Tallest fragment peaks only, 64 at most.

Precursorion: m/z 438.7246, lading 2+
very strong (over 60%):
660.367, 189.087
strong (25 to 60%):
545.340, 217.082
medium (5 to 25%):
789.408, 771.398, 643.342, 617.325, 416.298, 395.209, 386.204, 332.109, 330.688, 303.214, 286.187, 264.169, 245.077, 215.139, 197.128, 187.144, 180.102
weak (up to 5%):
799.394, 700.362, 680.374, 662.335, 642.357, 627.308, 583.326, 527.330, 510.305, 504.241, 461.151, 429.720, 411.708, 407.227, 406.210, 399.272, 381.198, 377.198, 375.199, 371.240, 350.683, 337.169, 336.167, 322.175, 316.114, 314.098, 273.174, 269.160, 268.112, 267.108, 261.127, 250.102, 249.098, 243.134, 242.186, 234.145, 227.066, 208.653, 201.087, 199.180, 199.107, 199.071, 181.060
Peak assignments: 303.214 y2+ +KR | 416.298 y3+ +L | 545.340 y4+ +E | 273.174 y4++ | 660.367 y5+ +D | 330.688 y5++ | 789.408 y6+ +E | 395.209 y6++ | 217.082 b2+ +SE | 332.109 b3+ +D | 461.151 b4+ +E | 286.187 y2-NH3+ | 399.272 y3-NH3+ | 527.330 y4-H2O+ | 264.169 y4-H2O++ | 642.357 y5-H2O+ | 643.342 y5-NH3+ | 322.175 y5-NH3++ | 771.398 y6-H2O+ | 386.204 y6-H2O++ | 199.071 b2-H2O+ | 314.098 b3-H2O+ | 189.087 a2+ | 429.720 precursor-H2O++ | 215.139 int EL-CO | 227.066 int ED-H2O | 242.186 int LK | 243.134 int EL | 245.077 int ED
Best hit: SEDELKR (prob. 98%)
Modified residues: none
Mass error: -0.2 ppm
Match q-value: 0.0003
Protein: Ribosome-recycling factor (frr, Q8KC49)
Location: 150-156
Protein's organism: Chlorobaculum tepidum
Observed mass: 875.435 Da

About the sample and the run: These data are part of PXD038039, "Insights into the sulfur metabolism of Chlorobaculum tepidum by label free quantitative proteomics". Species sampled: Chlorobaculum tepidum TLS. Sample details: material: whole cell lysate; time: 20 hours post incubation. The digestion used trypsin. The experiment used HCD for fragmentation.